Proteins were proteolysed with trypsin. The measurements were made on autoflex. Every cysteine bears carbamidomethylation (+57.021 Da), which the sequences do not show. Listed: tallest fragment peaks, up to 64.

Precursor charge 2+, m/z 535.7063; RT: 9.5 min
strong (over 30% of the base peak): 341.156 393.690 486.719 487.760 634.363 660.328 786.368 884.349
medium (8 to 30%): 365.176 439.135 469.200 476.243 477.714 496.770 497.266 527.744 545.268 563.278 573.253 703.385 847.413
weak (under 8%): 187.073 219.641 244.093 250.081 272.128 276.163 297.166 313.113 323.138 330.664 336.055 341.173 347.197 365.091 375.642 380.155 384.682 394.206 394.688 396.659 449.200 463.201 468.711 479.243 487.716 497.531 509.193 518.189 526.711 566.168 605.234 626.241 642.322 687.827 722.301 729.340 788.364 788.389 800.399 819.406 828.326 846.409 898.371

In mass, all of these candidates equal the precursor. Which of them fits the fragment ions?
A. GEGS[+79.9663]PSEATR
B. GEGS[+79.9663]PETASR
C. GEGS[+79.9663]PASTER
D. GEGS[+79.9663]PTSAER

Answer: A (GEGS[+79.9663]PSEATR). Series b and y, matched ions: 9 for A, 6 for B, 6 for C and 6 for D.

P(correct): 99%
Ion assignments: 187.073 b2, 244.093 b3, 276.163 y2, 313.113 b4-H3PO4, 330.664 y6^2, 347.197 y3, 365.176 y7-H3PO4^2, 393.690 y8-H3PO4^2, 476.243 y4, 486.719 precursor-H3PO4^2, 526.711 precursor-H2O^2, 545.268 y5-H2O, 563.278 y5, 626.241 b7-H3PO4, 642.322 y6-H2O, 660.328 y6, 729.340 y7-H3PO4, 786.368 y8-H3PO4, 884.349 y8